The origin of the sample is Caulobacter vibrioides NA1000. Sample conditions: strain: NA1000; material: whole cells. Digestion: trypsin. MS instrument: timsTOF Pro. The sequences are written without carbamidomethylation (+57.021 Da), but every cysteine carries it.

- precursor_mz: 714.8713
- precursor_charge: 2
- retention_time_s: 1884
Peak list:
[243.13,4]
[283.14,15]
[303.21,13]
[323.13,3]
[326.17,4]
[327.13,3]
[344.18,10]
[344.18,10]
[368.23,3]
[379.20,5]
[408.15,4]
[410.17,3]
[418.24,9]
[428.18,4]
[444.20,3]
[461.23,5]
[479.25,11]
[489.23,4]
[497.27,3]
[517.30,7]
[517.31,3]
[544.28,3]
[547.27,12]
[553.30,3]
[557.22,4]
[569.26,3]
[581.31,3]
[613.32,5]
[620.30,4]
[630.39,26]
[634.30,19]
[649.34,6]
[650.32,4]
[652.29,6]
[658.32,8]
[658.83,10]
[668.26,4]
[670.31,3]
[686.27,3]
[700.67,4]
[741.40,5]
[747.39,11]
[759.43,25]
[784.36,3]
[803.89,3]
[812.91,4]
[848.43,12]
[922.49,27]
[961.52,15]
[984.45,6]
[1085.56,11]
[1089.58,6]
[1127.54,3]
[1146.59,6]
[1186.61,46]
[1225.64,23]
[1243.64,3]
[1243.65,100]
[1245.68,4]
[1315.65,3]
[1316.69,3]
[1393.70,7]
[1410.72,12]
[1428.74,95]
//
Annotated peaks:
547.27	y5
634.30	y6 +S
747.39	y7 +I
848.43	y8 +T
961.52	y9 +L
1089.58	y10 +Q
1146.59	y11 +G
1243.65	y12 +P
283.14	b3 +ANP
581.31	b6 +GQL
1225.64	y12-18
613.32	y12-18^2
323.13	b4-17
1428.74	p
497.27	PGQLT internal
Sequence: ANPGQLTISGDDLK (99%)
Formula: C60H101N17O23 | Monoisotopic mass: 1427.7256 Da | Precursor error: +1.7 ppm | Explained intensity: 48% | Bond coverage: 8 of 13 | Observed mass: 1427.728 Da | Order not fixed by the main ion series: A1-N2, G10-K14